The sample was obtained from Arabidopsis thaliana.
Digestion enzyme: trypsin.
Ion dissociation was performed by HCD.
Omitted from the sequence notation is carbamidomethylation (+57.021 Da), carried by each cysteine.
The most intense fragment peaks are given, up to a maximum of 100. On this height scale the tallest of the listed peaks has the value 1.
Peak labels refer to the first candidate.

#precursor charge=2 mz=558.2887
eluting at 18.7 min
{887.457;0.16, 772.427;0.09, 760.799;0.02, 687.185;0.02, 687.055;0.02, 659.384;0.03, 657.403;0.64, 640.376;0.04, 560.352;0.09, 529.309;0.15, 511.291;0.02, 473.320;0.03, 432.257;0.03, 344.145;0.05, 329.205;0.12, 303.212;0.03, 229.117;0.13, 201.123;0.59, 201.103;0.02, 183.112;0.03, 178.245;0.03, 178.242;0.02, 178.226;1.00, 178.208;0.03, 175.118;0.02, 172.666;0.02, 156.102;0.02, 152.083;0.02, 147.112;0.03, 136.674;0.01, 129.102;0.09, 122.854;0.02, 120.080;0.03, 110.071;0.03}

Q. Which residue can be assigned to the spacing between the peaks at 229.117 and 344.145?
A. Observed 115.028, residue mass 115.027, matched to aspartate (D).

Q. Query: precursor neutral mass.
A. Using (m/z − 1.00728) × 2, the mass is 1114.563 Da.

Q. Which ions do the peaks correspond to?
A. [(129.102, "y1-H2O"), (147.112, "y1"), (201.123, "a2"), (229.117, "b2"), (303.212, "y2"), (329.205, "y6²⁺"), (344.145, "b3"), (473.320, "y4"), (560.352, "y5"), (640.376, "y6-NH3"), (657.403, "y6"), (772.427, "y7"), (887.457, "y8")]

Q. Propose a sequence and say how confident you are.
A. DLDDPSAVRK (99%)

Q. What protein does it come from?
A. Acetyl-CoA carboxylase 1 (ACC1, Q38970), residues 744 to 753 (shared; other genes: 8).

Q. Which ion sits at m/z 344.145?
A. m/z 344.145 is labelled b3, which refers to the first 3 residues (DLD), charge 1+.